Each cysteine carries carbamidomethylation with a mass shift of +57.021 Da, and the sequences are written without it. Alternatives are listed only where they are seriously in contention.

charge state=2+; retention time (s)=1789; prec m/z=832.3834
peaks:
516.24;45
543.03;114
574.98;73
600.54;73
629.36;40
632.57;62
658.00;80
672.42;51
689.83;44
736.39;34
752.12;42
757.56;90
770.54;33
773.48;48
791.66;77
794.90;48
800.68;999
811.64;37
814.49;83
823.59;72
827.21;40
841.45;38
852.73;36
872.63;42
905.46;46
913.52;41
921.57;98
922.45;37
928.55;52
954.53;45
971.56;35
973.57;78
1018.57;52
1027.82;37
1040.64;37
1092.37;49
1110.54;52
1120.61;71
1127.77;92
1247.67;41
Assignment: GLDDDILADEM[+15.9949]ERR - strong
Modifications: oxidation on M11
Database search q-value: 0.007
Observed mass: 1662.752 Da
Annotated peaks:
b5 516.24
y9(2+) 574.98
b6 629.36
y11(2+) 689.83
y5 736.39
y7-NH3 905.46
b9 928.55

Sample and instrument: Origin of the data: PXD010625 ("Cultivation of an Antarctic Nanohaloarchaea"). Conditions of this sample: run type: fraction series; organism: Candidatus Nanohaloarchaeum antarcticus with Halorubrum lacusprofundi (enrichment co-culture); material: cells (whole cell protein extract); extract: SDS-PAGE gel slice, in-gel trypsin digest; fraction: gel slice below 52 kDa. enzyme=trypsin. Measurements were performed with Orbitrap Fusion Lumos as the instrument. Fragments were measured at unit resolution, so match them within 0.5 m/z.